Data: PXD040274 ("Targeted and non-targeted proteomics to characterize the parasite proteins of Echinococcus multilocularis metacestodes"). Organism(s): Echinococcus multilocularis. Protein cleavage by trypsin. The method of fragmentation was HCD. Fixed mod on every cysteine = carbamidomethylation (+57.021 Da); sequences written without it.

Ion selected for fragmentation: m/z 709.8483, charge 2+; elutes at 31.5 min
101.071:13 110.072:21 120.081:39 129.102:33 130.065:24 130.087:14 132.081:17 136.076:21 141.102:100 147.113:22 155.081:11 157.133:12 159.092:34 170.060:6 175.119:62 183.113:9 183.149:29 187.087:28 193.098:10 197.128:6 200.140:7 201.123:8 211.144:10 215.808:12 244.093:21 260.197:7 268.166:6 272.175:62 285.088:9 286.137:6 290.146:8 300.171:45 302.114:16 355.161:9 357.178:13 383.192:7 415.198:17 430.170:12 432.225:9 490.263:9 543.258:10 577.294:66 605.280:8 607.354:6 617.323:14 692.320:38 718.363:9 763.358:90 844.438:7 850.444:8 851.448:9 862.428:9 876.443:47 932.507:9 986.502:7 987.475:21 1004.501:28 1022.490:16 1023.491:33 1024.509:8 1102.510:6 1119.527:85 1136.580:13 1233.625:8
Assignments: 101.071: Imm-Q; 159.092: Imm-W; 175.119: y1; 183.113: internal-TV-H2O; 201.123: internal-TV; 244.093: internal-DQ; 272.175: a2; 290.146: y2; 300.171: b2; 302.114: internal-WD; 357.178: internal-DQL; 415.198: b3; 430.170: internal-WDQ; 490.263: y4; 543.258: b4; 577.294: y5; 692.320: y6; 763.358: y7; 876.443: y8; 987.475: y9-NH3; 1004.501: y9; 1102.510: y10-NH3; 1119.527: y10
Putative IDs:
1. LWDQLADSTVDR, probability 99%
Mods: none | Chemical formula: C61H95N17O22 | Monoisotopic mass: 1417.6838 Da | Precursor error: -1.2 ppm | Protein: Spectrin beta chain (EmuJ_000849000, A0A068YF82) | Precursor neutral mass: 1417.682 Da